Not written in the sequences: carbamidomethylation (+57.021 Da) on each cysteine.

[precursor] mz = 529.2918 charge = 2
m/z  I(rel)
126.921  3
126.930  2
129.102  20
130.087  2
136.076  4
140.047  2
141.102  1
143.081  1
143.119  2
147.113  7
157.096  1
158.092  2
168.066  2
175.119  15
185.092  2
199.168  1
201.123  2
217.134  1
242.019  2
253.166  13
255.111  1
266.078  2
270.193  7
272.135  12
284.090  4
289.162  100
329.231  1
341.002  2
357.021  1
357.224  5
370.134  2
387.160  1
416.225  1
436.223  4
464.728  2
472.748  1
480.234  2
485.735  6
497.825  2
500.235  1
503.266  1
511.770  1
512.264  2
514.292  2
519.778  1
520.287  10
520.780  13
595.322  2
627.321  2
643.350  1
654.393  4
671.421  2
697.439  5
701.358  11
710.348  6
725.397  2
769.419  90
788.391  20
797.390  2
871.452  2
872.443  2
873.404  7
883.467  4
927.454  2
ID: IRSPTVDNR 99%
Molecular formula: C43H76N16O15; Source protein: Sortilin-related receptor (SORL1, A0A2B4RNG0); Residues: 809-817
Annotation:
  289.162 y2+
  769.419 b7+
  788.391 y7+
  175.119 y1+
  253.166 b2-NH3+
  520.780 prec-NH3++
  272.135 y2-NH3+
  701.358 y6+
  520.287 prec-H2O++
  270.193 b2+
  357.224 b3+
  654.393 b6+
  883.467 b8+
  158.092 y1-NH3+
  201.123 internal-TV
  185.092 internal-SP
  927.454 y8-NH3+
  472.748 y8++
  329.231 a3+
  387.160 y3-NH3+
  157.096 internal-SP-CO

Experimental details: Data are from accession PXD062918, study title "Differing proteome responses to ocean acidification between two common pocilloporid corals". In terms of species, the sample is from Stylophora pistillata. The digest was prepared with trypsin. Which fragmentation method? HCD.